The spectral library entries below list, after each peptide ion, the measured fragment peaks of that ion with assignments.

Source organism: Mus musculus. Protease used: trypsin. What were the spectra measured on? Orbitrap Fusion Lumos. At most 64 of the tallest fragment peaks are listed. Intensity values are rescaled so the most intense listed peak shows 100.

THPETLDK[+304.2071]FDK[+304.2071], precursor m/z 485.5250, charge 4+
110.071;12 = H immonium
120.081;100 = F immonium
122.071;2
166.061;5
167.093;10
175.118;5
187.144;3
195.087;19
199.107;6 = int PE-CO
204.076;3
211.119;7 = a2
217.097;3
221.103;4 = b2-H2O
222.087;14
227.102;12 = int PE
229.118;5 = int LD
235.107;4 = int FD-CO
235.119;2 = int HP
239.114;70 = b2
263.102;7 = int FD
288.203;3
305.214;68 = tag ion
310.139;13 = int PET-H2O
323.224;4
328.150;18 = int PET
388.288;66
405.314;4
423.223;3
441.234;3 = int PETL
451.319;77 = y1
459.332;12
461.305;5
465.208;9 = b4
502.330;7
520.340;4
531.309;2
538.255;4
548.246;22 = b5-H2O
548.336;22 = y2-H2O
552.382;6
556.260;11 = int PETLD
566.257;28 = b5
566.346;87 = y2
576.330;5
633.335;4
651.345;3 = a6
661.329;5 = b6-H2O
661.419;3 = int LDK[+304.2071]
679.340;5 = b6
695.404;6 = y3-H2O
713.415;15 = y3
762.468;4 = int TLDK[+304.2071]
794.367;5 = b7
810.427;6 = int DK[+304.2071]FD
960.566;5
970.552;11
970.638;3
988.562;25 = int PETLDK[+304.2071]
1134.654;3
1145.716;7 = y4
1226.670;9 = b8
1260.742;6 = y5
1294.792;6
1454.930;17
Match probability: 99%